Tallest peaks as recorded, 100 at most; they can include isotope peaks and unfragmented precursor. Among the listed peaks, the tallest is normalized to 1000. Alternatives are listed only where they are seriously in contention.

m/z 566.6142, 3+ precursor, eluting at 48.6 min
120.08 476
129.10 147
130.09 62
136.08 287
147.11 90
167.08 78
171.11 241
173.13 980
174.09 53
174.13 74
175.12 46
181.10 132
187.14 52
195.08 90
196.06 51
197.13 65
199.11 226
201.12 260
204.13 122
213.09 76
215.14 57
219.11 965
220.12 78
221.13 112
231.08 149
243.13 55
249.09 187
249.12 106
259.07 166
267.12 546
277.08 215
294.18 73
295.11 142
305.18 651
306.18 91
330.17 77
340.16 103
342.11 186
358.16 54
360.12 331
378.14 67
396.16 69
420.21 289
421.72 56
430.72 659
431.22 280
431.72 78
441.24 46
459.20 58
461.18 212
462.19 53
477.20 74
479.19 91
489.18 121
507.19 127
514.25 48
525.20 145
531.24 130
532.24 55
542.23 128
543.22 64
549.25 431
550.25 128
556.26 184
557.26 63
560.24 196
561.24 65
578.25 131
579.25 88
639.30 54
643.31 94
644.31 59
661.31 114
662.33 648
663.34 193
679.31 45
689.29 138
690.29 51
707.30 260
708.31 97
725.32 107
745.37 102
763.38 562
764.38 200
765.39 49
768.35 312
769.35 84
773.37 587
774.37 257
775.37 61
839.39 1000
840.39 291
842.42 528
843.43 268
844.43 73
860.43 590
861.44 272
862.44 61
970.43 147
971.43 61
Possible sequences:
#1 SLEM(+15.99)TFIPTIEDTGK (prob. 99%)
Modified residues: oxidation on M4; Molecular formula: C74H120N16O27S; Mass error: -1.3 ppm; Matched intensity: 64%; Precursor neutral mass: 1696.821 Da; Order taken from the database: S1-L2
Identified fragments:
* 173.13 = a2
* 430.72 = y8++
* 305.18 = y3
* 662.33 = y6
* 860.43 = y8
* 763.38 = y7
* 842.42 = y8-H2O
* 120.08 = imm. F
* 549.25 = y5
* 360.12 = internal-EM(+15.99)T-H2O
* 420.21 = y4
* 431.22 = y8++ isotope
* 861.44 = y8 isotope
* 843.43 = y8-H2O isotope
* 707.30 = b6-H2O
* 201.12 = b2
* 171.11 = internal-PT-CO
* 199.11 = internal-PT
* 277.08 = internal-EM(+15.99)
* 764.38 = y7 isotope
* 560.24 = b5-H2O
* 663.34 = y6 isotope
* 249.09 = internal-M(+15.99)T
* 556.26 = internal-PTIED
* 259.07 = internal-EM(+15.99)-H2O
* 231.08 = internal-M(+15.99)T-H2O
* 129.10 = y1-H2O
* 525.20 = internal-EM(+15.99)TF
* 181.10 = internal-PT-H2O
* 578.25 = b5
* 531.24 = y5-H2O
* 550.25 = a5
* 204.13 = y2
* 661.31 = b6-CH4SO
* 221.13 = internal-TF-CO
* 725.32 = b6
* 249.12 = internal-TF
* 745.37 = y7-H2O
* 708.31 = b6-H2O isotope
* 306.18 = y3 isotope
* 147.11 = y1
* 579.25 = b5 isotope
* 431.72 = y8++ 2nd isotope
* 330.17 = b3
* 174.13 = a2 isotope
* 477.20 = b4
* 844.43 = y8-H2O 2nd isotope
* 396.16 = internal-M(+15.99)TF
* 378.14 = internal-EM(+15.99)T
* 561.24 = b5-H2O isotope
* 197.13 = internal-TI-H2O
* 557.26 = internal-PTIED isotope
* 130.09 = y1-NH3
* 862.44 = y8 2nd isotope
* 215.14 = internal-TI
* 421.72 = y8-H2O++
* 243.13 = internal-LE
* 532.24 = y5-H2O isotope
* 358.16 = internal-IED
* 187.14 = internal-TI-CO
* 765.39 = y7 2nd isotope
* 514.25 = b5-CH4SO

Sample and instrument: Organism: Homo sapiens. Enzymatic digestion was performed using trypsin. Frag. method: HCD.